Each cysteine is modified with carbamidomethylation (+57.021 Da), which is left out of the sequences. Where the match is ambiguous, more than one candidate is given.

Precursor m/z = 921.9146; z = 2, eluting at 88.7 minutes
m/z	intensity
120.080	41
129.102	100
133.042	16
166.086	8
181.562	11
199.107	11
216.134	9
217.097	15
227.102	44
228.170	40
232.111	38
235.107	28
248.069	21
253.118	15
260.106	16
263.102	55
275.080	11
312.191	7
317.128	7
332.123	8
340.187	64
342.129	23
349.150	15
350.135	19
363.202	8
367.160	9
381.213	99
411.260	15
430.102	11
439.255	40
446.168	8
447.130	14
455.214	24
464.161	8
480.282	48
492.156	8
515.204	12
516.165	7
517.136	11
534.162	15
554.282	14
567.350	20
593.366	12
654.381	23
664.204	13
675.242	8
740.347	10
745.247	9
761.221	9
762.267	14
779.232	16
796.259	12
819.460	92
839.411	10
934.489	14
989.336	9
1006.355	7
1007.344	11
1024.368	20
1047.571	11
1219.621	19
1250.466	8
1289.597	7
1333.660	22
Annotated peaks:
mz,ion
166.09,y1+ +F
253.12,y2+ +S
381.21,y3+ +K
480.28,y4+ +V
593.37,y5+ +I
819.46,y7+ +PE
934.49,y8+ +D
1047.57,y9+ +L
1219.62,y11+ +GD
1333.66,y12+ +N
263.10,b2+ +FD
350.14,b3+ +S
796.26,b7+
1024.37,b9+ +LD
1250.47,b11+ +PE
363.20,y3-H2O+
332.12,b3-H2O+
492.16,b4-H2O+
664.20,b6-NH3+
779.23,b7-NH3+
1006.36,b9-H2O+
1007.34,b9-NH3+
235.11,a2+
199.11,internal-PE-CO
216.13,internal-KS
227.10,internal-PE
228.17,internal-VK
248.07,internal-SC
275.08,internal-CN
340.19,internal-PEI
342.13,internal-DPE
439.26,internal-PEIV
447.13,internal-CNGD
455.21,internal-LDPE
567.35,internal-PEIVK
654.38,internal-PEIVKS
120.08,F immonium
133.04,C(cam) immonium
Proposed peptide: FDSCNGDLDPEIVKSF [99%]
Modifications: only the fixed ones; Molecular formula: C80H119N19O29S; Mass error: +0.3 ppm; Share of listed intensity explained: 71%; Cleavages seen: 12 of 15; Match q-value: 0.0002; Protein's organism: Homo sapiens; Precursor neutral mass: 1841.815 Da

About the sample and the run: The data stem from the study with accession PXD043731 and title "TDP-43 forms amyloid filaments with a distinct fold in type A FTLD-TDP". This sample is of Homo sapiens origin. The study determines cryo-EM structures of assembled TDP-43 filaments from prefrontal cortex of individuals with type A FTLD-TDP. Mass spectrometry of the sarkosyl-insoluble, pronase-treated filament fraction was used to identify post-translational modifications of assembled TDP-43. The two runs are STAGE-tip fractions of chymotryptic digests; there is no control group. The protease here was chymotrypsin. Fragmentation by HCD; spectra measured on Orbitrap Eclipse.